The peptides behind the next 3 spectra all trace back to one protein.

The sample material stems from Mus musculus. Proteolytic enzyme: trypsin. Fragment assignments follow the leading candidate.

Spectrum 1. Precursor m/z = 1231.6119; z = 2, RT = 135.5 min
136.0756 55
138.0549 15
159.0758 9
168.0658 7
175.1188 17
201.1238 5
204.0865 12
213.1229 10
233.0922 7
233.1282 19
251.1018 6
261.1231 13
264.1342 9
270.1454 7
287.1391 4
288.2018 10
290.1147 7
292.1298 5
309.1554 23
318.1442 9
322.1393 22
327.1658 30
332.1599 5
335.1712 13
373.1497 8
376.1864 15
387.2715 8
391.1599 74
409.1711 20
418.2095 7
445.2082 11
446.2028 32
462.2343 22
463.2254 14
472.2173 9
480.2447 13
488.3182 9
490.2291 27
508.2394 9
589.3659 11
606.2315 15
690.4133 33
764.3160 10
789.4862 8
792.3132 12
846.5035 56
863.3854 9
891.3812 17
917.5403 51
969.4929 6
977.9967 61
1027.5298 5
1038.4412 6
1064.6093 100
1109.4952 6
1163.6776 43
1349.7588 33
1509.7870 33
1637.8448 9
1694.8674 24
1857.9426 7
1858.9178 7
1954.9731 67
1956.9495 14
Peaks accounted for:
| m/z | ion |
|---|---|
| 136.08 | imm(Y) |
| 159.08 | b2 |
| 175.12 | y1 |
| 201.12 | internal-VT |
| 233.09 | internal-YS-H2O |
| 233.13 | internal-PY-CO |
| 251.10 | internal-YS |
| 261.12 | internal-PY |
| 288.20 | y2 |
| 318.14 | internal-PYG |
| 322.14 | b3 |
| 387.27 | y3 |
| 391.16 | b4-H2O |
| 409.17 | b4 |
| 446.20 | internal-PYGQ |
| 480.24 | a5 |
| 488.32 | y4 |
| 490.23 | b5-H2O |
| 508.24 | b5 |
| 589.37 | y5 |
| 606.23 | internal-PYGQC[Carbamidomethyl] |
| 690.41 | y6 |
| 789.49 | y7 |
| 792.31 | internal-PYGQC[Carbamidomethyl]W |
| 846.50 | y8 |
| 917.54 | y9 |
| 978.00 | y17²⁺ |
| 1027.53 | y18²⁺ |
| 1064.61 | y10 |
| 1163.68 | y11 |
| 1349.76 | y12 |
| 1509.79 | y13 |
| 1637.84 | y14 |
| 1694.87 | y15 |
| 1857.94 | y16 |
| 1954.97 | y17 |
Ranking:
  TGYSVPYGQC[Carbamidomethyl]WVFAGVTTTVLR 0.99

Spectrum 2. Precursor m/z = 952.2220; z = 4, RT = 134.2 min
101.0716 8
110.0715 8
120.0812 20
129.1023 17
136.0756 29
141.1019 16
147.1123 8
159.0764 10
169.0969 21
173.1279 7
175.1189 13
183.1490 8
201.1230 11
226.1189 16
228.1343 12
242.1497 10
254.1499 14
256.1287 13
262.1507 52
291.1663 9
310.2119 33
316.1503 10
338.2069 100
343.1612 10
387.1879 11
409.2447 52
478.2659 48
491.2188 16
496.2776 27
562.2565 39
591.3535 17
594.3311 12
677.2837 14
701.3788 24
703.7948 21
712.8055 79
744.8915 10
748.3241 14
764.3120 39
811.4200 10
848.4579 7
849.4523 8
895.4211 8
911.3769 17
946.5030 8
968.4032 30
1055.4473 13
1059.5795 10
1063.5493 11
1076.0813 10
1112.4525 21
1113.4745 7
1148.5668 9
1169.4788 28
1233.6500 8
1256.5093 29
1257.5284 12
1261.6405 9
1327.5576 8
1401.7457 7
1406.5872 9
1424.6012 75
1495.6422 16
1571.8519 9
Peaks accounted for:
| m/z | ion |
|---|---|
| 101.07 | imm(Q) |
| 110.07 | imm(H) |
| 120.08 | imm(F) |
| 141.10 | internal-AP-CO |
| 159.08 | internal-AS |
| 169.10 | internal-AP |
| 173.13 | internal-SL-CO |
| 175.12 | y1 |
| 201.12 | internal-SL |
| 226.12 | internal-PQ |
| 228.13 | internal-QV |
| 242.15 | internal-QL |
| 256.13 | internal-PAS |
| 262.15 | y2 |
| 310.21 | a3 |
| 316.15 | internal-SLD |
| 338.21 | b3 |
| 343.16 | internal-QVD |
| 387.19 | internal-ASLD |
| 409.24 | b4 |
| 478.27 | b5-H2O |
| 491.22 | y5 |
| 496.28 | b5 |
| 562.26 | y6 |
| 591.35 | b6-H2O |
| 677.28 | y7 |
| 703.79 | y16-H2O²⁺ |
| 712.81 | y16²⁺ |
| 748.32 | y17²⁺ |
| 764.31 | y8 |
| 811.42 | b8 |
| 911.38 | y9 |
| 968.40 | y10 |
| 1055.45 | y11 |
| 1112.45 | y12 |
| 1169.48 | y13 |
| 1256.51 | y14 |
| 1327.56 | y15 |
| 1406.59 | y16-H2O |
| 1424.60 | y16 |
| 1495.64 | y17 |
Ranking:
  [Gln->pyro-Glu]-QLIASLDSPQLSQVHGVIQVDVAPASGGSGFSDAGGDSR 0.99

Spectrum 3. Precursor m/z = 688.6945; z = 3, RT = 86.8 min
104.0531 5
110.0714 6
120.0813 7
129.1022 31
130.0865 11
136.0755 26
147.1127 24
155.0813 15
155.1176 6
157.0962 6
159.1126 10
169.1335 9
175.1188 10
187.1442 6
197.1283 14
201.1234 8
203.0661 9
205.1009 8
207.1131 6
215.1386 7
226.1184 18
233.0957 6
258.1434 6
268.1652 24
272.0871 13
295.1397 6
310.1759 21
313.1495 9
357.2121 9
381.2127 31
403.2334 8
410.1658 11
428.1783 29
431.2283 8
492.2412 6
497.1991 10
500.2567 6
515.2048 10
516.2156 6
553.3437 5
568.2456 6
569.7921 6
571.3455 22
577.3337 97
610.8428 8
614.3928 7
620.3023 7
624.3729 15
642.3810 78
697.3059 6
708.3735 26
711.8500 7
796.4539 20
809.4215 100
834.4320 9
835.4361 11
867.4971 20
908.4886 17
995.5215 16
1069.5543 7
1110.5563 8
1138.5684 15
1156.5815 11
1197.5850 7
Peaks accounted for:
| m/z | ion |
|---|---|
| 104.05 | imm(M) |
| 129.10 | y1-H2O |
| 130.09 | y1-NH3 |
| 136.08 | imm(Y) |
| 147.11 | y1 |
| 155.08 | internal-PG |
| 169.13 | internal-PV-CO |
| 187.14 | internal-TL-CO |
| 197.13 | internal-PV |
| 201.12 | internal-VT |
| 203.07 | internal-SD |
| 205.10 | internal-TM-CO |
| 215.14 | internal-TL |
| 226.12 | internal-APG |
| 233.10 | internal-TM |
| 258.14 | b2 |
| 268.17 | internal-PVA |
| 310.18 | y2 |
| 313.15 | internal-PGAS |
| 357.21 | b3 |
| 381.21 | y3 |
| 428.18 | internal-PGASD |
| 431.23 | internal-PVAY |
| 569.79 | b12-H2O²⁺ |
| 571.35 | b5 |
| 577.33 | y5 |
| 624.37 | b6-H2O |
| 642.38 | b6 |
| 708.37 | y6 |
| 711.85 | y14²⁺ |
| 796.45 | b8 |
| 809.42 | y7 |
| 867.50 | b9 |
| 908.49 | y8 |
| 995.52 | y9 |
| 1069.55 | b11 |
| 1110.56 | y10 |
| 1138.57 | b12-H2O |
| 1156.58 | b12 |
| 1197.59 | y11 |
Ranking:
  KEVTLAPGASDSVTMPVAYK 0.99

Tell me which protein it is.
Protein-glutamine gamma-glutamyltransferase K (Tgm1, Q9JLF6).

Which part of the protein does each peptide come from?
TGYSVPYGQCWVFAGVTTTVLR (367-388), KEVTLAPGASDSVTMPVAYK (633-652), QLIASLDSPQLSQVHGVIQVDVAPASGGSGFSDAGGDSR (764-802).

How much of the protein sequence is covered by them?
10% coverage, from 81 of 815 residues.